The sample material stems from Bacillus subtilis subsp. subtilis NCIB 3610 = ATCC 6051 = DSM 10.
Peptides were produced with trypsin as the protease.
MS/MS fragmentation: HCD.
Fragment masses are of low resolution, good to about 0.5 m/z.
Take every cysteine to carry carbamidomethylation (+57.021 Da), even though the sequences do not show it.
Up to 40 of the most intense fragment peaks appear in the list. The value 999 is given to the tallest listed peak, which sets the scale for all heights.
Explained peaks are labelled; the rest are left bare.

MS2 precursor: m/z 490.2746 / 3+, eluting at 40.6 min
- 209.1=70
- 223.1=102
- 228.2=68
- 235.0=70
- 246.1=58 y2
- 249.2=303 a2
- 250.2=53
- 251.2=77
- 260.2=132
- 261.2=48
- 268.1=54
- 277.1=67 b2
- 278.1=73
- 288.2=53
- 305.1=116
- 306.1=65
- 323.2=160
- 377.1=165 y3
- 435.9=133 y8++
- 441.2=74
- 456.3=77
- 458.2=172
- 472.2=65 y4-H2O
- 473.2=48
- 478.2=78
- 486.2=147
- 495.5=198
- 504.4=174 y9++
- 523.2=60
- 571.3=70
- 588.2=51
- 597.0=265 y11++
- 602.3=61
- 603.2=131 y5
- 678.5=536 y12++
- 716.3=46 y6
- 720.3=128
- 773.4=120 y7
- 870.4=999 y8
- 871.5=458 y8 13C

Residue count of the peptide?
The peptide has 13 residues.

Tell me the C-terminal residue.
That is arginine (R).

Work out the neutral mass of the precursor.
Evaluating 3 × (m/z − 1.00728) gives 1467.802 Da.

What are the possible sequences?
IYNAHPGLLLMAR
Assignment confidence: 0.99

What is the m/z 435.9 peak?
m/z 435.9 is assigned as y8++, that is, the last 8 residues (PGLLLMAR), charge 2+.

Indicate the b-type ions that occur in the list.
b2.

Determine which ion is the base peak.
m/z 870.4: y8, the last 8 residues (PGLLLMAR), charge 1+.

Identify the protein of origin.
Putative pyruvyl transferase EpsI (epsI, P71058), residues 156 to 168.